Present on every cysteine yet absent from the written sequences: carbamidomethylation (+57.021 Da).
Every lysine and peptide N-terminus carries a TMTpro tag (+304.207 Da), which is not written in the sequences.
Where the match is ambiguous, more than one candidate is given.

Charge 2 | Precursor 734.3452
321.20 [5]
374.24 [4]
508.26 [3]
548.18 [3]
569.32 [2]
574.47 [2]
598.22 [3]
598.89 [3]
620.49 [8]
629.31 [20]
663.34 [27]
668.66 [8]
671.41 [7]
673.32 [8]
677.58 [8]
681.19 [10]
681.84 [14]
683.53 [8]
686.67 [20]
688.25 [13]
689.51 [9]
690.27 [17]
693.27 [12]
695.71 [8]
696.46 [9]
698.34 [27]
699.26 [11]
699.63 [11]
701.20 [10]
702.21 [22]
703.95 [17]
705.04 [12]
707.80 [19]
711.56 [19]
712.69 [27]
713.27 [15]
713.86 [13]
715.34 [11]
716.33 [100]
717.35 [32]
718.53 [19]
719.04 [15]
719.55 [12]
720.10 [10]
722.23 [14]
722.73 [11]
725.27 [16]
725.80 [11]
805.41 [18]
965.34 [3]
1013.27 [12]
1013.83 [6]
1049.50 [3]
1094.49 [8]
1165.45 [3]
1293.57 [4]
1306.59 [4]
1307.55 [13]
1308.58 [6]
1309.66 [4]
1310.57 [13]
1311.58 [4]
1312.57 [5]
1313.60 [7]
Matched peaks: y3 at 374.24, y5 at 574.47, y7 at 805.41, y9 at 1049.50, b2 at 548.18, b3 at 663.34, b6 at 965.34, b7 at 1094.49, b8 at 1165.45, b9 at 1293.57, b4-18 at 716.33, p-18(2+) at 725.27, b4-18 isotope at 717.35
Best match: NEDACAEAQR (very strong)
Precursor mass error: +1.0 ppm
Bonds covered: 8 of 9
Organism: Streptomyces formicae
Observed mass: 1466.676 Da

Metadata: The sample was prepared from Streptomyces formicae. Recorded for this sample: material: whole-cell biomass; medium: SFM agar; time: 5 days growth. Digestion was done with trypsin. Instrument: Orbitrap Eclipse; fragmentation: CID. Fragment m/z values are accurate only to about 0.5.